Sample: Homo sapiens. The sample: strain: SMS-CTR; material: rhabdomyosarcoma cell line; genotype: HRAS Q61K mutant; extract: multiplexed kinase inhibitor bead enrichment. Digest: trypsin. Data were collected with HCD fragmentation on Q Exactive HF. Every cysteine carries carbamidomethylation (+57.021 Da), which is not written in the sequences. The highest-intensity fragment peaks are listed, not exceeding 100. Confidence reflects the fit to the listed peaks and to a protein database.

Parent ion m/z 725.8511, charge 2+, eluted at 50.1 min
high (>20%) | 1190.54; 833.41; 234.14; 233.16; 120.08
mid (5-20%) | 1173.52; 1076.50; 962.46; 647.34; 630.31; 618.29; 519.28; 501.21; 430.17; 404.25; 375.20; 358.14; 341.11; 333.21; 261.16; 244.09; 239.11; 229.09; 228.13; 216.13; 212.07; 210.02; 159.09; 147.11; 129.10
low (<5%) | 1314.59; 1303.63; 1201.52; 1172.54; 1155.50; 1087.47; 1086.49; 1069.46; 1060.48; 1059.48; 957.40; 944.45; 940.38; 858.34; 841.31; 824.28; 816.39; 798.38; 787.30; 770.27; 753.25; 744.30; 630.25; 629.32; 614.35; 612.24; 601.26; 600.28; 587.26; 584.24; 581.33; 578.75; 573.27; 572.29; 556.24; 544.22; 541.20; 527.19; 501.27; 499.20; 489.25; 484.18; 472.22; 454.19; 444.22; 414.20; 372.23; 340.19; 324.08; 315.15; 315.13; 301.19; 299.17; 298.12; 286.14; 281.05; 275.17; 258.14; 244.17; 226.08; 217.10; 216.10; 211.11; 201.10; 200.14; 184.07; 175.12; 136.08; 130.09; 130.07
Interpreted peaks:
mz,ion
120.08,F immonium
129.10,y1-H2O
130.09,y1-NH3
147.11,y1
159.09,W immonium
200.14,IN-CO internal
201.10,NN-CO internal
216.10,NE-CO internal
216.13,y2-H2O
226.08,NE-H2O internal
228.13,IN internal
229.09,NN internal
233.16,a2
234.14,y2
244.09,NE internal
258.14,AVS internal
261.16,b2
286.14,DAV internal
315.13,QDA internal
333.21,y3
358.14,NNE internal
375.20,b3
404.25,y4
414.20,QDAV internal
430.17,NEW internal
472.22,b4-NH3
489.25,b4
501.21,WQDA internal
501.27,y5-H2O
519.28,y5
544.22,NNEW internal
587.26,y10-NH3 2+
600.28,b5-H2O
601.26,b5-NH3
618.29,b5
629.32,y6-H2O
630.31,y6-NH3
647.34,y6
816.39,y7-NH3
833.41,y7
944.45,y8-H2O
962.46,y8
1059.48,y9-NH3
1060.48,y9-NH3 isotope
1076.50,y9
1172.54,y10-H2O
1173.52,y10-NH3
1190.54,y10
1303.63,y11
Top hit: FINNEWQDAVSK (very high, 99%)
Mods: none
Calculated mass: 1449.6888 Da
Precursor error: -0.8 ppm
Bond coverage: 11 of 11
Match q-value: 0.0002
Protein match: Aldehyde dehydrogenase X, mitochondrial (ALDH1B1, P30837)
Protein positions: 40-51
Species: Homo sapiens
Neutral mass: 1449.688 Da
Peptide ends: one end was not made by the enzyme
Order taken from the database: none